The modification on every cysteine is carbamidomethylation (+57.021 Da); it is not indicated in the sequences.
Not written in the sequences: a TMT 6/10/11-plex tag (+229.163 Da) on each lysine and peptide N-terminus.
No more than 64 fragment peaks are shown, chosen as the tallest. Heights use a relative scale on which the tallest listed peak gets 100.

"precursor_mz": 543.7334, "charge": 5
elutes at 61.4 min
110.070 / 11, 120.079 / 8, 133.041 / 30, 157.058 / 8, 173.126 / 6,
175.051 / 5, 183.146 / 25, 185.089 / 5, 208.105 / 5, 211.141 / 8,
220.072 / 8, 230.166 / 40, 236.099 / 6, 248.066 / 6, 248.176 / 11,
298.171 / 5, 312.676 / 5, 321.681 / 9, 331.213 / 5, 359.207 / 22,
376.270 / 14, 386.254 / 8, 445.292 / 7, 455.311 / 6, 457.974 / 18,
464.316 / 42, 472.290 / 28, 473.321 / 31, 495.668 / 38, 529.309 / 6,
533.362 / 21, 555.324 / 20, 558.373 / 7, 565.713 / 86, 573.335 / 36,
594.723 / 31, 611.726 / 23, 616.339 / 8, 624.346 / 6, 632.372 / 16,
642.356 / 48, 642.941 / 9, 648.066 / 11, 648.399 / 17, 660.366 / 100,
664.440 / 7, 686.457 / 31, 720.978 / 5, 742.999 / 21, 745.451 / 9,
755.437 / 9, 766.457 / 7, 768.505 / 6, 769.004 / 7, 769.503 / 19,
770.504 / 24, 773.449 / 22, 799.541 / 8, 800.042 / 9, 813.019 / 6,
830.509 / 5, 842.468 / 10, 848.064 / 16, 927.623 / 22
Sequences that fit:
1. ELTSICSPIISKPKPK (99%)
Mods: only the fixed ones; Theoretical neutral mass: 2713.6587 Da; Mass error: -10.3 ppm; Matched intensity: 81%; Bond coverage: 14 of 15; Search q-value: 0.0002; Taxon: Mus musculus; Precursor neutral mass: 2713.631 Da; Order taken from the database: P13-K14
Ion assignments: b4+ at 660.366, y9+++ at 565.713, b4-H2O+ at 642.356, y4++ at 464.316, intact tag at 230.166, y7+++ at 495.668, b3+ at 573.335, y10+++ at 594.723, y6++ at 686.457, y2+ at 473.321, imm C(cam) at 133.041, b2+ at 472.290, int. PI-CO at 183.146, y4+ at 927.623, b5+ at 773.449, b1+ at 359.207, y8+++ at 533.362, y7++ at 742.999, b3-H2O+ at 555.324, y6+++ at 457.974, y11+++ isotope at 648.399, y9++ at 848.064, a4+ at 632.372, y1+ at 376.270, y11+++ at 648.066, b5-H2O+ at 755.437, a5+ at 745.451, y5++ at 642.941, y8++ isotope at 800.042, int. CS-CO at 220.072, int. PI at 211.141, y8++ at 799.541, int. ISK at 558.373, int. SK at 445.292, int. PIISK at 768.505, int. CS at 248.066, y2-H2O+ at 455.311, int. SPI at 298.171, a1+ at 331.213, int. SP at 185.089

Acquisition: The sample is from Mus musculus. The proteins had been digested by trypsin. Instrument: Orbitrap Exploris 240, HCD.